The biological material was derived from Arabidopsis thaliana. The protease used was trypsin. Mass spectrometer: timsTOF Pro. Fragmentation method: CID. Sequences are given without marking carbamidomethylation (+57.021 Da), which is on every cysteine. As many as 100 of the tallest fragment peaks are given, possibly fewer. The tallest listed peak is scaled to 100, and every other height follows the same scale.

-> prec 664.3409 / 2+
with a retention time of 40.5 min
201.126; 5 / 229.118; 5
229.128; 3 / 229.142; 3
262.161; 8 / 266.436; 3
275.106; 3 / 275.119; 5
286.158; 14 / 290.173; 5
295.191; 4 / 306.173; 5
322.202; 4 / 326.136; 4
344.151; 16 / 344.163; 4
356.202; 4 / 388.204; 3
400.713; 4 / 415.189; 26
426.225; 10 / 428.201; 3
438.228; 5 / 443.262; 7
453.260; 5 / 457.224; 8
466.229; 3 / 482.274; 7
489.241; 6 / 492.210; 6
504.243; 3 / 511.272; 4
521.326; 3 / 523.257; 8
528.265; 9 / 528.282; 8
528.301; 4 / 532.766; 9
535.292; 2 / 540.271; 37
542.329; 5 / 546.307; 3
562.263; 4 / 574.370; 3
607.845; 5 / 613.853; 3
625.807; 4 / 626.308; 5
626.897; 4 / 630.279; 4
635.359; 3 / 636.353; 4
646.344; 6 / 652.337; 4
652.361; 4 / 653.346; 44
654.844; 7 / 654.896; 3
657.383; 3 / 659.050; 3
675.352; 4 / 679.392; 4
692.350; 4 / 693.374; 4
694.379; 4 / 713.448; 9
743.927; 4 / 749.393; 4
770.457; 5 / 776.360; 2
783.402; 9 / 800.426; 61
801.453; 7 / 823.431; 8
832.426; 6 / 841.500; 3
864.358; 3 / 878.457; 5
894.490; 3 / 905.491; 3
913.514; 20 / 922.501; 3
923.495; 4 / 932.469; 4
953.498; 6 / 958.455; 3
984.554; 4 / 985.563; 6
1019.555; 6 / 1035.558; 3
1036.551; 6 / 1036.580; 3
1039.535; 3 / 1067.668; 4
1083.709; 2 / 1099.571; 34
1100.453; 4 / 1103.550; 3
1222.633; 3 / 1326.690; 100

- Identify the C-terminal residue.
  The residue is arginine (R).

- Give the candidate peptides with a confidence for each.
  DLDAIFINHNR, probability 99%

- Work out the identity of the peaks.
  800.426,y6+
653.346,y5+
540.271,y4+
1099.571,y9+
415.189,b4+
913.514,y7+
344.151,b3+
426.225,y3+
783.402,y6-NH3+
528.265,b5+
201.126,a2+
229.118,b2+
984.554,y8+
326.136,b3-H2O+
400.713,y6++
675.352,b6+
511.272,b9-H2O++
1039.535,b9+

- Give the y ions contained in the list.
  y3, y4, y5, y6, y7, y8 and y9.

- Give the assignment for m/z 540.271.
  What appears at m/z 540.271 is y4+, namely the last 4 residues (NHNR), charge 1+.

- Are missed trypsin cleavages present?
  Count: 0.